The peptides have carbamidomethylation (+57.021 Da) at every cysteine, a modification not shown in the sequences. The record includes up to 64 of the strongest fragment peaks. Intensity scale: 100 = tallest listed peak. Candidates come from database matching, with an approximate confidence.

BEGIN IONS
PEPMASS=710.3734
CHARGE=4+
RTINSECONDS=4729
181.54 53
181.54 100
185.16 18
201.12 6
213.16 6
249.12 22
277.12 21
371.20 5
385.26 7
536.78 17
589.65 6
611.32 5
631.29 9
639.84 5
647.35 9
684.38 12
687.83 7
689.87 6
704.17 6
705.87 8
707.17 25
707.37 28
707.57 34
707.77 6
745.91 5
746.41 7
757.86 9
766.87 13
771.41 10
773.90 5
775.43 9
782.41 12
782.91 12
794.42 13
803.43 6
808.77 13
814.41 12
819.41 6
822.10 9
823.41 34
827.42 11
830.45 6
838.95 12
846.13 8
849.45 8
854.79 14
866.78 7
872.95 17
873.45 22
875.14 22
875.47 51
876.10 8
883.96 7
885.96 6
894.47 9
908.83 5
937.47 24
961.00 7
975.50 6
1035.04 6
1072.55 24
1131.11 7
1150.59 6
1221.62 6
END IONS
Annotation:
249.12 a2
277.12 b2
385.26 y3
536.78 y10^2
589.65 b15^3
684.38 y6
705.87 p-H2O^4
771.41 y7
827.42 b14^2
854.79 y23^3
883.96 b15^2
961.00 b17^2
975.50 y9
1072.55 y10
Proposed sequence: FEVGDIMLIRDHINLPGFSGQNPLR 0.90
Formula: C127H200N36O36S
Precursor error: -0.1 ppm
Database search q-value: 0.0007
Order taken from the database: F1-E2, V3-N14, G20-N22, P23-R25

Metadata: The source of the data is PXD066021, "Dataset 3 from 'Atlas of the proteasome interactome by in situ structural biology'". This sample is of Homo sapiens origin. The sample: strain: HCT116; material: cells; genotype: RPN11 biotin-TEV tagged knock-in; treatment: in situ SDA UV crosslinking. Digest: trypsin. These spectra were measured on Orbitrap Eclipse.